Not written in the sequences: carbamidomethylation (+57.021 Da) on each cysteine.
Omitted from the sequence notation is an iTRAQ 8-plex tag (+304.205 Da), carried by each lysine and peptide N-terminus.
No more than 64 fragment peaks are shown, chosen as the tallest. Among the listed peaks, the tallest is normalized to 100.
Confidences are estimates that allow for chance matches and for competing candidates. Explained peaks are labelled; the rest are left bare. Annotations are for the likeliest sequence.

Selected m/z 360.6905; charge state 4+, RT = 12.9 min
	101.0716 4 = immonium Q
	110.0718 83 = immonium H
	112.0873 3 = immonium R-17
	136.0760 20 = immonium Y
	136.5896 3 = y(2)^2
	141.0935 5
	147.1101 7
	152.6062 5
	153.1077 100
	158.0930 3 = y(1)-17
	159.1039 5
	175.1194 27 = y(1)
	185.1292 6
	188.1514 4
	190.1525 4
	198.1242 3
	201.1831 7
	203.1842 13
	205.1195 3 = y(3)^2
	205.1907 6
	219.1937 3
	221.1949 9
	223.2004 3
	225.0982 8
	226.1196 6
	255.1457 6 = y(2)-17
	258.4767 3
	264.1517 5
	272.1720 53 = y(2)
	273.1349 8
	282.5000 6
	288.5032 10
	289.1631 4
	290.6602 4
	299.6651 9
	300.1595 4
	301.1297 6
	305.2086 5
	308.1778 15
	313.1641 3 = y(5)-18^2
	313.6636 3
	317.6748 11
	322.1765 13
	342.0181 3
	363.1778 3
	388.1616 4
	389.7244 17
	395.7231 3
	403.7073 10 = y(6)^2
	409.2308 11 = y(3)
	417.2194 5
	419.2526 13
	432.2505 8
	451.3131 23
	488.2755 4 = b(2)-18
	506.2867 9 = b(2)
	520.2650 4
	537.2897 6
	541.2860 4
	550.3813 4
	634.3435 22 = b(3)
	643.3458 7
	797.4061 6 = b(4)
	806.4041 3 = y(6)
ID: SNQYSFHPR
Probability correct: 0.50
Not ruled out: SNQYSFPHR 0.20; something else 0.30

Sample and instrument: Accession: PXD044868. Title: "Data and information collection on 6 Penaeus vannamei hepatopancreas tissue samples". The sample was taken from Penaeus vannamei. The sample: material: hepatopancreas; treatment: white spot syndrome virus infection; time: 12 h post infection. Digestion of the proteins employed trypsin. MS used: Q Exactive HF.